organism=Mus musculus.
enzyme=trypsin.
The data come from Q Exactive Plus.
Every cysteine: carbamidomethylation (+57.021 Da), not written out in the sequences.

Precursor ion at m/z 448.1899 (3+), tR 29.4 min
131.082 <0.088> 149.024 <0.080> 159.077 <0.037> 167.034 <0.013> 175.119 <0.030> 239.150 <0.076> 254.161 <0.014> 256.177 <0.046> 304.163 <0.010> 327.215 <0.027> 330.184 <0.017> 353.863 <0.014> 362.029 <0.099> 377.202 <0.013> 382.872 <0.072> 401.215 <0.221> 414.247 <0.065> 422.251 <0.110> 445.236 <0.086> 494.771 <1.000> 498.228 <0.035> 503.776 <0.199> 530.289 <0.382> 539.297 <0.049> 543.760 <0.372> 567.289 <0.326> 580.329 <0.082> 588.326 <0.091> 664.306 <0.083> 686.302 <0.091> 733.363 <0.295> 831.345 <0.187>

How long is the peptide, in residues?
Peptide length = 11 residues.

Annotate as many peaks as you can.
y1 +R	175.119
y2 +E	304.163
y3 +P	401.215
b2 +SA	159.077
b4 +VR	414.247
y5-H3PO4	567.289
y7-H3PO4	831.345
y9-H3PO4++	543.760
a2	131.082
internal AVR	327.215

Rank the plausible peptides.
SAVRPS(ph)PS(ph)PER, high, 99%

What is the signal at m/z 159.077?
Identity of m/z 159.077: b2 - the first 2 residues (SA), charge 1+.